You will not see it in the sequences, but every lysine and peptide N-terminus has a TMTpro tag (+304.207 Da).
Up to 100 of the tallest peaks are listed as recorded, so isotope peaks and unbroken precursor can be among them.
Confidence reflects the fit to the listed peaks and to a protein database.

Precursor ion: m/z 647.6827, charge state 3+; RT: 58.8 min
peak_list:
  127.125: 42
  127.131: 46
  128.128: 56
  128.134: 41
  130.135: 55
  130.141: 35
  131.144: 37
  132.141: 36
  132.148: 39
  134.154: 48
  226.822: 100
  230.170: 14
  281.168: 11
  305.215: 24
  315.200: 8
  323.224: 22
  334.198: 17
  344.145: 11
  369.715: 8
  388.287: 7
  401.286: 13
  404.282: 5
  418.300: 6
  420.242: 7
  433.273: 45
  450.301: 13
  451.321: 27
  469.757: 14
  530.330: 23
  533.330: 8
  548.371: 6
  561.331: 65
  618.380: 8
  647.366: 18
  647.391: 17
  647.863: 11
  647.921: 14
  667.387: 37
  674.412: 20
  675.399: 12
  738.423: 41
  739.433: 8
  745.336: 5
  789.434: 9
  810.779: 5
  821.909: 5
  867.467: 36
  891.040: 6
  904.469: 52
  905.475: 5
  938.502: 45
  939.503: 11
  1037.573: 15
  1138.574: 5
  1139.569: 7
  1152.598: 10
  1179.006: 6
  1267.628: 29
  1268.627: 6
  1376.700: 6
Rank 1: QQLN[+0.9840]DVAEAHELLR
Probability correct: 98%
Other candidates: none
PTMs: deamidation on N4
Elemental formula: C77[13C]7H138N22[15N]2O28
Calculated monoisotopic mass: 1940.0288 Da
Share of listed intensity explained: 74%
What each peak is: 401.286 y3, 530.330 y4, 667.387 y5, 334.198 y5^2, 738.423 y6, 369.715 y6^2, 867.467 y7, 938.502 y8, 469.757 y8^2, 1037.573 y9, 1152.598 y10, 1267.628 y11, 433.273 b1, 561.331 b2, 674.412 b3, 789.434 b4, 904.469 b5, 533.330 a2, 344.145 int. LN[+0.9840]D, 305.215 whole tag, 127.125 reporter, 127.131 reporter, 128.128 reporter, 128.134 reporter, 130.135 reporter, 130.141 reporter, 131.144 reporter, 132.141 reporter, 132.148 reporter, 134.154 reporter, 739.433 y6 iso1, 905.475 b5 iso1, 939.503 y8 iso1, 1268.627 y11 iso1

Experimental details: enzyme=trypsin. What were the spectra measured on? Orbitrap Fusion Lumos.